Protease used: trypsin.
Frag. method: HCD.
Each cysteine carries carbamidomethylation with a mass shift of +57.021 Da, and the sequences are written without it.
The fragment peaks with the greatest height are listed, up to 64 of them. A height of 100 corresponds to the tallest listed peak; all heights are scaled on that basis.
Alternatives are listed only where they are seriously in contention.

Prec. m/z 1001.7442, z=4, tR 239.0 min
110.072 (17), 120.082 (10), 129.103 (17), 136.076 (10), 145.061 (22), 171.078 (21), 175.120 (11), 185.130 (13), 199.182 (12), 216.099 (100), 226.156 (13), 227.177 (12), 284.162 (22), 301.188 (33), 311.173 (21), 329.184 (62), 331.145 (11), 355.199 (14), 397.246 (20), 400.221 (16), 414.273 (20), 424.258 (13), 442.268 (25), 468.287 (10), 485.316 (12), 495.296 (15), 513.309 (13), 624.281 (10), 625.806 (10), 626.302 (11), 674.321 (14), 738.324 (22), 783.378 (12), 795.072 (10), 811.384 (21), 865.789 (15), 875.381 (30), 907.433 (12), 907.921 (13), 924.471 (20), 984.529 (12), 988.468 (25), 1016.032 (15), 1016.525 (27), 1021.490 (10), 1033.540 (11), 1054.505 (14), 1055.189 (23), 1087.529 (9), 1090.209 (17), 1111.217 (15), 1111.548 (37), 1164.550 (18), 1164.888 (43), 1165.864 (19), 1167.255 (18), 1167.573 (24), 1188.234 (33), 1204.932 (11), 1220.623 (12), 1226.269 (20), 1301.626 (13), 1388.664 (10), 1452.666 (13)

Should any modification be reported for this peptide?
Yes, this peptide has oxidation on M36.

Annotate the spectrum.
[(175.120, "y1 +R"), (624.281, "y5"), (738.324, "y6 +N"), (875.381, "y7 +H"), (988.468, "y8 +L"), (1087.529, "y9 +V"), (625.806, "y10 2+ +Y"), (1452.666, "y12 +SD"), (783.378, "y13 2+ +L"), (1016.032, "y18 2+"), (1021.490, "y27 3+"), (1054.505, "y28 3+ +V"), (1111.217, "y30 3+ +GI"), (1164.550, "y31 3+ +C"), (1188.234, "y32 3+ +A"), (145.061, "b2 +SG"), (216.099, "b3 +A"), (329.184, "b4 +L"), (442.268, "b5 +L"), (513.309, "b6 +A"), (811.384, "y7-CH4SO"), (924.471, "y8-CH4SO"), (1301.626, "y11-CH4SO"), (674.321, "y11-H2O 2+"), (1388.664, "y12-CH4SO"), (311.173, "b4-H2O"), (424.258, "b5-H2O"), (495.296, "b6-H2O"), (301.188, "a4"), (414.273, "a5"), (185.130, "int. AL"), (199.182, "int. LL-CO"), (227.177, "int. LL"), (331.145, "int. CGI"), (110.072, "Imm-H"), (136.076, "Imm-Y"), (626.302, "y10 2+ M+1"), (1016.525, "y18 2+ M+1"), (1111.548, "y30 3+ M+1"), (1164.888, "y31 3+ M+1")]

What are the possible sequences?
SGALLACGIVNSGVRNECDPALALLSDYVLHNSNTM[Oxidation]R (0.99)

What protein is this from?
26S proteasome non-ATPase regulatory subunit 2 (PSMD2, Q13200), residues 442 to 478.